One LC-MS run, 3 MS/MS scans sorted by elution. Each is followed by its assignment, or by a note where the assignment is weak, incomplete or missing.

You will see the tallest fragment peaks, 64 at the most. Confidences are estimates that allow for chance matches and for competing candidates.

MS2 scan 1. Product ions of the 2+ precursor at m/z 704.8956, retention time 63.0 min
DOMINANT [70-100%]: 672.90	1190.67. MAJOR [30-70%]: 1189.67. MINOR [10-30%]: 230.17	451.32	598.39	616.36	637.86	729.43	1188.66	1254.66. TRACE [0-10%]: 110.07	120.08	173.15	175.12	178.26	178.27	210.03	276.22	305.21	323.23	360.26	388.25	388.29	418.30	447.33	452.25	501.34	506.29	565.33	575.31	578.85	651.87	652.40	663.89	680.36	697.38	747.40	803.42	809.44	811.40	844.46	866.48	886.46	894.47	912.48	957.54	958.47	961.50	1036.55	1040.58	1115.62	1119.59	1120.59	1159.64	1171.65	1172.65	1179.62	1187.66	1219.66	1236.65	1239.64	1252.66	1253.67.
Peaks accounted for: no ion series assigned
Plausible peptides: no reliable match

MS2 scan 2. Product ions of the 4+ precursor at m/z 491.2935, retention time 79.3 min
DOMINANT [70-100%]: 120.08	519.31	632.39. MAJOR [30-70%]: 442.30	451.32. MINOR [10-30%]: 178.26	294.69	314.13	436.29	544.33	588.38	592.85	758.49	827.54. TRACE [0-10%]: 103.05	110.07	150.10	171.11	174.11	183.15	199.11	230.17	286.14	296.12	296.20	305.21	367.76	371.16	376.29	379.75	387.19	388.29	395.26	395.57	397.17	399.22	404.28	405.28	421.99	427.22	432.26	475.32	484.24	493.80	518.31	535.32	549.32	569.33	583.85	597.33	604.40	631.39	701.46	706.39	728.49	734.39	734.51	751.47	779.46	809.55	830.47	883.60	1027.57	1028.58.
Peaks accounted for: imm(H) at 110.07; imm(F) at 120.08; y2^2 at 294.69; intact tag at 305.21; y4^2 at 379.75; y5^2 at 436.29; y1 at 451.32; y2 at 588.38; y3 at 701.46; y4 at 758.49
Plausible peptides:
* [+304.2071]-AFTRSSHLGIHK[+304.2071] (65%)

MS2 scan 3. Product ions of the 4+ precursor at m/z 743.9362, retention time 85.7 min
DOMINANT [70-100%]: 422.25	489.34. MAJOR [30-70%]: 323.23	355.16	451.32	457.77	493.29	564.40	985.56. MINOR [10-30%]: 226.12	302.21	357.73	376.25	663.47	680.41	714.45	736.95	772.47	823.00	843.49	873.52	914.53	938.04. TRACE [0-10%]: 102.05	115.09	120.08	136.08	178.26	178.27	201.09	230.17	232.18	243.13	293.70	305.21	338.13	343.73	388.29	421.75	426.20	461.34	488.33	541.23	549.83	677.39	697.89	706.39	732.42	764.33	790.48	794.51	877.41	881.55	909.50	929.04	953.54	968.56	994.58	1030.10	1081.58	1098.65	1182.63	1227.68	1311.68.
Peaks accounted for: no ion series assigned
Plausible peptides: no peptide assigned

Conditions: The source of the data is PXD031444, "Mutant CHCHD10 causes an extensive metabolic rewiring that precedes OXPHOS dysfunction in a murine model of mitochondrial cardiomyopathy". The biological material was derived from Mus musculus. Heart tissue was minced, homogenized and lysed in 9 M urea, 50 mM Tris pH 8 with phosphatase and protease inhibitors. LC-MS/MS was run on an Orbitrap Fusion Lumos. Sample conditions: material: heart. The protease used was trypsin. Data were collected with HCD fragmentation on Orbitrap Fusion Lumos.